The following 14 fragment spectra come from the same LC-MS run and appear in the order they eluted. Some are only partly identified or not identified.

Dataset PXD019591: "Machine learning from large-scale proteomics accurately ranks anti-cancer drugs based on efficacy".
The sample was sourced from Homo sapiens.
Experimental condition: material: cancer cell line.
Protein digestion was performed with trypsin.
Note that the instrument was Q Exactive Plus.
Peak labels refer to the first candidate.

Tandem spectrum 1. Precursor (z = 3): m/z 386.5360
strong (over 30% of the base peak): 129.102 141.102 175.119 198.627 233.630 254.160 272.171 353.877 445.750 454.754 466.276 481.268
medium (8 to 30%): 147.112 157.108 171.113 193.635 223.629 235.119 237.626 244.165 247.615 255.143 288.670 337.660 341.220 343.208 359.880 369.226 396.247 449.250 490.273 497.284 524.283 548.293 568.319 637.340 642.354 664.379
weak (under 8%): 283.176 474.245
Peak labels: 175.119 y1 +R; 272.171 y2 +P; 369.226 y3 +P; 466.276 y4 +P; 664.379 y6 +PT; 157.108 b2²⁺ +RR; 247.615 b3²⁺ +T[Phospho]; 254.160 y2-H2O; 255.143 y2-NH3; 449.250 y4-NH3; 396.247 b3-H3PO4; 198.627 b3-H3PO4²⁺; 337.660 b5-H2O²⁺; 353.877 precursor-H3PO4³⁺
Possible peptides:
1. RRT[Phospho]PTPPPR 99%
Modifications: phosphorylation on T3 | Formula: C46H81N18O15P | Organism: Homo sapiens

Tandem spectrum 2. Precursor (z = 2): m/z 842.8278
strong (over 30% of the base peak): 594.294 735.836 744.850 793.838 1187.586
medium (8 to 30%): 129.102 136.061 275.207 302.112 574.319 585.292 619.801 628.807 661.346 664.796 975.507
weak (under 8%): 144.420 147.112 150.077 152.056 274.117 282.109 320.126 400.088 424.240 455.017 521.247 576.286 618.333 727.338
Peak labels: 147.112 y1 +K; 275.207 y2 +K; 574.319 y5 +PSD; 661.346 y6 +S; 975.507 y9 +GKE; 1187.586 y11 +PD; 594.294 y11²⁺; 129.102 y1-H2O; 585.292 y11-H2O²⁺; 628.807 y12-H3PO4²⁺; 400.088 b3-H3PO4; 793.838 precursor-H3PO4²⁺
Possible peptides:
1. S[Phospho]YS[Phospho]PDGKESPSDKK 80%
2. SY[Phospho]S[Phospho]PDGKESPSDKK 15%
Organism: Homo sapiens

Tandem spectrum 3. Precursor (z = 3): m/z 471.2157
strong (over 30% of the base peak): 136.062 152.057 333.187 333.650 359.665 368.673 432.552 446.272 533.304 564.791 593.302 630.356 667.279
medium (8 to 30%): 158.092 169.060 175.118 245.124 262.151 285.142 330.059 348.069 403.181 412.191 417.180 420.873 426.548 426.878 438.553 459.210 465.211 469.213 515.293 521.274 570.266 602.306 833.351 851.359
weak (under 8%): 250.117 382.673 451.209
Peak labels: 175.118 y1 +R; 262.151 y2 +S; 333.187 y3 +A; 446.272 y4 +L; 533.304 y5 +S; 630.356 y6 +P; 570.266 y10²⁺; 515.293 y5-H2O; 521.274 y10-H3PO4²⁺; 564.791 y11-H3PO4²⁺; 593.302 y12-H3PO4²⁺; 169.060 b2-NH3; 469.213 b5-NH3; 158.092 a2; 245.124 a3; 438.553 precursor-H3PO4³⁺; 465.211 precursor-H2O³⁺
Possible peptides:
1. QGSGRES[Phospho]PSLASR 99%
Modifications: phosphorylation on S7 | Formula: C52H91N20O24P | Organism: Homo sapiens

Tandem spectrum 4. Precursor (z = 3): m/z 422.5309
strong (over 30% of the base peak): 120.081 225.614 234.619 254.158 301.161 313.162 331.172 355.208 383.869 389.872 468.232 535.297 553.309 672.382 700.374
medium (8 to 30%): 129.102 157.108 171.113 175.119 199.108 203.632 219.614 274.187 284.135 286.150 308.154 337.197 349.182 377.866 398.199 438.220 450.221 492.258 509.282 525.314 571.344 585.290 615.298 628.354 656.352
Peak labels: 175.119 y1 +R; 254.158 b2 +RP; 355.208 b3 +T; 553.309 b5 +PT; 700.374 b6 +F; 157.108 y1-H2O; 331.172 y3-H3PO4; 468.232 y4-H3PO4; 234.619 y4-H3PO4²⁺; 615.298 y5-H3PO4; 308.154 y5-H3PO4²⁺; 337.197 b3-H2O; 535.297 b5-H2O; 525.314 a5; 672.382 a6; 389.872 precursor-H3PO4³⁺; 171.113 PT-CO internal; 199.108 PT internal; 120.081 immonium F
Possible peptides:
1. RPTPTFHSS[Phospho]R 60%
2. RPTPTFHS[Phospho]SR 40%
Organism: Homo sapiens

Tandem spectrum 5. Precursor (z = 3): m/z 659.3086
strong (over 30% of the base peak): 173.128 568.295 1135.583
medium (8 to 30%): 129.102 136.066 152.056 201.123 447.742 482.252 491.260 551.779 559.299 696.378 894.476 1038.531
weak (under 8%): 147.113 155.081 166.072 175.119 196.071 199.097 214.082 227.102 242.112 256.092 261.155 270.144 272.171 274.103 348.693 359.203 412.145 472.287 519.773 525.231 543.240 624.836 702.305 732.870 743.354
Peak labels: 175.119 y1 +R; 272.171 y2 +P; 359.203 y3 +S; 472.287 y4 +L; 696.378 y6 +HS; 348.693 y6²⁺; 894.476 y8 +PT; 447.742 y8²⁺; 491.260 y9²⁺ +S; 1038.531 y10 +G; 519.773 y10²⁺; 1135.583 y11 +P; 568.295 y11²⁺; 624.836 y12²⁺ +L; 732.870 y14²⁺ +ES; 201.123 b2 +SL; 482.252 y9-H2O²⁺; 270.144 b3-H3PO4; 543.240 b6-H3PO4; 743.354 b8-H3PO4; 173.128 a2; 155.081 PG internal; 242.112 PGS internal; 256.092 SGE-H2O internal; 274.103 SGE internal
Possible peptides:
1. SLS[Phospho]SGESLPGSPTHSLSPR 70%
2. SLSS[Phospho]GESLPGSPTHSLSPR 20%
3. S[Phospho]LSSGESLPGSPTHSLSPR 5%
Organism: Homo sapiens

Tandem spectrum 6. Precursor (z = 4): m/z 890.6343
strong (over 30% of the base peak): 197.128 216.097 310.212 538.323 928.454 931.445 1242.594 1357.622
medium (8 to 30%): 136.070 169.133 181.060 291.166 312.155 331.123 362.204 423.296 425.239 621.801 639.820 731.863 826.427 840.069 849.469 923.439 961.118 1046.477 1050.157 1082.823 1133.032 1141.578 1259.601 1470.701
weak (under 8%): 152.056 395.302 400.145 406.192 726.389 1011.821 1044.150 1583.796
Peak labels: 291.166 y3 +SGK; 362.204 y4 +A; 726.389 y7 +HNL; 1141.578 y11; 639.820 y12²⁺ +H; 731.863 y14²⁺ +PS; 216.097 b2 +SQ; 331.123 b3 +D; 1133.032 y22-H3PO4²⁺; 1259.601 y24-H3PO4²⁺; 400.145 b4-H2O
Possible peptides:
1. SQDSYPVS[Phospho]PRPFSS[Phospho]PSMSPSHGMNIHNLASGK 20%
2. SQDSYPVS[Phospho]PRPFSSPSMS[Phospho]PSHGMNIHNLASGK 20%
3. SQDS[Phospho]YPVSPRPFSS[Phospho]PSMSPSHGMNIHNLASGK 5%
4. SQDS[Phospho]YPVSPRPFSSPSMS[Phospho]PSHGMNIHNLASGK 5%

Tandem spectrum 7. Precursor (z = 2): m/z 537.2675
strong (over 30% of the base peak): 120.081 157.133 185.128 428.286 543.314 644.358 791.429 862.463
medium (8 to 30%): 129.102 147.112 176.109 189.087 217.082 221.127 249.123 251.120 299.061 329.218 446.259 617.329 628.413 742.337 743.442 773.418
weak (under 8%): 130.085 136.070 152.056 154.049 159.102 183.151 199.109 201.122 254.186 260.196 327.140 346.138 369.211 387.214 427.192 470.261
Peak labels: 147.112 y1 +K; 260.196 y2 +I; 427.192 y3 +S[Phospho]; 742.337 y6 +TDV; 185.128 b2 +LA; 129.102 y1-H2O; 130.085 y1-NH3; 329.218 y3-H3PO4; 428.286 y4-H3PO4; 543.314 y5-H3PO4; 644.358 y6-H3PO4; 791.429 y7-H3PO4; 862.463 y8-H3PO4; 157.133 a2; 189.087 TD-CO internal; 217.082 TD internal; 221.127 FT-CO internal; 249.123 FT internal; 120.081 immonium F
Possible peptides:
1. LAFTDVS[Phospho]IK 99%
Modifications: phosphorylation on S7 | Formula: C46H77N10O17P | Organism: Homo sapiens

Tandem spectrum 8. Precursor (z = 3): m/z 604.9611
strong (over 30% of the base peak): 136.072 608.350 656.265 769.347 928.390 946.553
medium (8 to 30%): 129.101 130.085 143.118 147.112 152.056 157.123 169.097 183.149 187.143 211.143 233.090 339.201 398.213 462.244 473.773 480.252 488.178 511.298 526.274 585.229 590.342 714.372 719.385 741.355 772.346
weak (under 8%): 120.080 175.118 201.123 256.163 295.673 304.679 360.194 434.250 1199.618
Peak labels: 147.112 y1 +K; 398.213 y4 +GGH; 511.298 y5 +L; 608.350 y6 +P; 304.679 y6²⁺; 946.553 y9 +PLQ; 473.773 y9²⁺; 129.101 y1-H2O; 130.085 y1-NH3; 719.385 y7-NH3; 360.194 y7-NH3²⁺; 488.178 b5-H3PO4; 585.229 b6-H3PO4; 656.265 b7-H3PO4; 769.347 b8-H3PO4; 169.097 PA internal; 183.149 LP-CO internal; 211.143 LP internal; 339.201 PLQ internal; 462.244 PLGGH internal
Possible peptides:
1. [Gln->pyro-Glu]-QGSYS[Phospho]PALPLQPLGGHK 90%
2. [Gln->pyro-Glu]-QGS[Phospho]YSPALPLQPLGGHK 10%
Modifications: cyclisation to pyroglutamate on the N-terminus and phosphorylation on S5 | Formula: C79H122N21O26P | Organism: Homo sapiens

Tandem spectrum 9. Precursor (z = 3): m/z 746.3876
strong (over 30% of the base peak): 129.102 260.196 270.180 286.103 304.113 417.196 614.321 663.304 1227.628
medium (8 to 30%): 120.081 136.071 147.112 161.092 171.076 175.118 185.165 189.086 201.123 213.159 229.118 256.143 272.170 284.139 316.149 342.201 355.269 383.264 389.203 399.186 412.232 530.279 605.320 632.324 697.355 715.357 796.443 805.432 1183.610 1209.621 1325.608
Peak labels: 147.112 y1 +K; 260.196 y2 +L; 632.324 y5 +EQD; 1325.608 y10; 663.304 y10²⁺; 189.086 b2 +TS; 304.113 b3 +D; 417.196 b4 +L; 530.279 b5 +I; 129.102 y1-H2O; 715.357 y6-H3PO4; 1227.628 y10-H3PO4; 171.076 b2-H2O; 286.103 b3-H2O; 399.186 b4-H2O; 161.092 a2; 389.203 a4; 185.165 IV-CO internal; 201.123 DL-CO internal; 213.159 IV internal; 229.118 DL internal; 256.143 PW-CO internal; 270.180 VLG internal; 284.139 PW internal; 316.149 SDL internal; 342.201 DLI internal; 383.264 IVLG internal; 412.232 PWK internal
Possible peptides:
1. TSDLIVLGLPWKTT[Phospho]EQDLK 75%
2. TSDLIVLGLPWKT[Phospho]TEQDLK 25%
Organism: Homo sapiens

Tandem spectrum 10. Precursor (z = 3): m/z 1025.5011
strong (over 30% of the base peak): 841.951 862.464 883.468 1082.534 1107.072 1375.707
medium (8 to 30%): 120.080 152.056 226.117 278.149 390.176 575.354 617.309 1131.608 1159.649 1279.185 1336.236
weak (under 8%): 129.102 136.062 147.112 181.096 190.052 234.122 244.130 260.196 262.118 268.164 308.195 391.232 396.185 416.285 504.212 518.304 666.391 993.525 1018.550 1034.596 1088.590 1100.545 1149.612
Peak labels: 147.112 y1 +K; 260.196 y2 +L; 262.118 b2 +NF; 390.176 b3 +Q; 129.102 y1-H2O; 1082.534 y10-H3PO4; 1107.072 y21-H3PO4²⁺; 234.122 a2; 308.195 IPP internal; 120.080 immonium F
Possible peptides:
1. NFQNIFPPSATLHLSNIPPSVS[Phospho]EEDLK 50%
2. NFQNIFPPSATLHLSNIPPS[Phospho]VSEEDLK 30%
3. NFQNIFPPSATLHLS[Phospho]NIPPSVSEEDLK 5%
Organism: Homo sapiens

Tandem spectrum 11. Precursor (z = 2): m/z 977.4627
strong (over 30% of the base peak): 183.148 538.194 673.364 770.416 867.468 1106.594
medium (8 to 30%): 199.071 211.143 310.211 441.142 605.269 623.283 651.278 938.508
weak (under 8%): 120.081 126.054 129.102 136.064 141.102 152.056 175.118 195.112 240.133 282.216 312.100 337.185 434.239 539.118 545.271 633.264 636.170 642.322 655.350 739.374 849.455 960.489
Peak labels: 673.364 y6; 770.416 y7 +P; 867.468 y8 +P; 938.508 y9 +A; 1106.594 y11 +PA; 539.118 b4; 636.170 b5 +P; 129.102 y1-H2O; 312.100 b3-H3PO4; 441.142 b4-H3PO4; 538.194 b5-H3PO4; 651.278 b6-H3PO4; 183.148 PI-CO internal; 195.112 PP internal; 211.143 PI internal; 240.133 PAA internal; 310.211 PIV internal; 337.185 PAAP internal; 434.239 PAAPP internal; 120.081 immonium F
Possible peptides:
1. [Gln->pyro-Glu]-QMS[Phospho]EPIVPAAPPPPQGFK 99%
Modifications: cyclisation to pyroglutamate on the N-terminus and phosphorylation on S3 | Formula: C87H133N20O27PS | Organism: Homo sapiens

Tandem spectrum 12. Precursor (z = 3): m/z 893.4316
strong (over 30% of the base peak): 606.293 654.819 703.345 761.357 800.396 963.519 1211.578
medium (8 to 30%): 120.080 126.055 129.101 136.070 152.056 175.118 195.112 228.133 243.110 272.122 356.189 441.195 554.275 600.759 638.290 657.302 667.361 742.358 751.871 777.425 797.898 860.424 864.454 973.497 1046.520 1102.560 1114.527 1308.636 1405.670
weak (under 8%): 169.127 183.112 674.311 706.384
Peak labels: 175.118 y1 +R; 1114.527 y11; 1211.578 y12 +P; 606.293 y12²⁺; 1308.636 y13 +P; 654.819 y13²⁺; 703.345 y14²⁺ +P; 751.871 y15²⁺ +P; 800.396 y16²⁺ +P; 183.112 b2-H3PO4; 441.195 b4-H3PO4; 554.275 b5-H3PO4; 667.361 b6-H3PO4; 195.112 PP internal; 228.133 LN internal
Possible peptides:
1. S[Phospho]LEEILNSIPPPPPPAMTNEAGAPR 90%
Modifications: phosphorylation on S1 | Formula: C114H185N30O40PS | Organism: Homo sapiens

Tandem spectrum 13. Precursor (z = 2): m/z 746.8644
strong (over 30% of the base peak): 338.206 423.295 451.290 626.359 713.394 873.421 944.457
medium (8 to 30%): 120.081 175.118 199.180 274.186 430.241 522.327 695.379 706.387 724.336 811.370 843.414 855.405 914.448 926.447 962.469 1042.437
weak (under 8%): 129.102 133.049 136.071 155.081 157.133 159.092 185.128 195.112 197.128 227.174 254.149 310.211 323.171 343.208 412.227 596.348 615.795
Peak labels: 175.118 y1 +R; 274.186 y2 +V; 724.336 y6; 811.370 y7 +S; 1042.437 y9 +AC[Carbamidomethyl]; 338.206 b3 +[Gln->pyro-Glu]-QIL; 451.290 b4 +I; 522.327 b5 +A; 343.208 y3-H3PO4; 430.241 y4-H3PO4; 626.359 y6-H3PO4; 713.394 y7-H3PO4; 873.421 y8-H3PO4; 944.457 y9-H3PO4; 197.128 a2; 310.211 a3; 423.295 a4; 157.133 IA-CO internal; 185.128 IA internal; 199.180 IL-CO internal; 227.174 IL internal
Possible peptides:
1. [Gln->pyro-Glu]-QILIAC[Carbamidomethyl]SPVSS[Phospho]VR 95%
2. [Gln->pyro-Glu]-QILIAC[Carbamidomethyl]SPVS[Phospho]SVR 5%
Modifications: cyclisation to pyroglutamate on the N-terminus, carbamidomethylation on C6 and phosphorylation on S11 | Formula: C61H106N17O22PS | Organism: Homo sapiens

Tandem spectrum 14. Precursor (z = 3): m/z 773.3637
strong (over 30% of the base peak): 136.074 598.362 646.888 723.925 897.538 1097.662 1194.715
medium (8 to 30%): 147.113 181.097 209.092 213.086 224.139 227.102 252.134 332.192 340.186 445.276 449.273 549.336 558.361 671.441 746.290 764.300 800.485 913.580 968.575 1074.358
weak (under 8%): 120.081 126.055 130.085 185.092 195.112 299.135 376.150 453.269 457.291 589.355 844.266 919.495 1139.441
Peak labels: 147.113 y1 +K; 332.192 y3 +GQ; 445.276 y4 +L; 558.361 y5 +L; 671.441 y6 +I; 800.485 y7 +E; 897.538 y8 +P; 449.273 y8²⁺; 968.575 y9 +A; 1074.358 b9; 130.085 y1-NH3; 299.135 b3-H3PO4; 764.300 b7-H3PO4; 844.266 b7-H2O; 1139.441 b10-H3PO4; 340.186 PEI internal; 376.150 PDY internal; 453.269 PEIL internal; 120.081 immonium F; 136.074 immonium Y
Possible peptides:
1. T[Phospho]NTFC[Carbamidomethyl]GTPDYIAPEILLGQK 70%
2. TNTFC[Carbamidomethyl]GT[Phospho]PDYIAPEILLGQK 20%
3. TNT[Phospho]FC[Carbamidomethyl]GTPDYIAPEILLGQK 10%
Organism: Homo sapiens